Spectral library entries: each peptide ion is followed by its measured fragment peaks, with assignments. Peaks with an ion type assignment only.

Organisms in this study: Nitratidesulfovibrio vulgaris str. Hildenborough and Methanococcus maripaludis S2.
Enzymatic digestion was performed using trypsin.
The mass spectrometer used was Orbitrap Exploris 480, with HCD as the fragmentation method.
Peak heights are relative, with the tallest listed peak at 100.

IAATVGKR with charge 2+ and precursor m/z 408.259
115.088	2	internal AA-CO
143.082	2	internal AA
145.098	2	internal AT-CO
157.134	34	a2
173.092	2	internal AT
175.119	8	y1
185.129	39	b2
230.158	2	y4^2
244.131	2	internal AAT
256.167	6	b3
271.676	1	y5-H2O^2
280.680	9	y5^2
303.217	2	y2
307.193	6	y6-H2O^2
316.198	21	y6^2
339.202	3	b4-H2O
342.711	7	y7-H2O^2
351.717	26	y7^2
357.214	2	b4
360.236	17	y3
399.254	4	prec-H2O^2
459.304	21	y4
542.343	1	y5-H2O
560.352	36	y5
613.382	5	y6-H2O
614.369	4	y6-NH3
631.389	100	y6
684.415	5	y7-H2O
702.427	78	y7
Confidence: near certain, 99%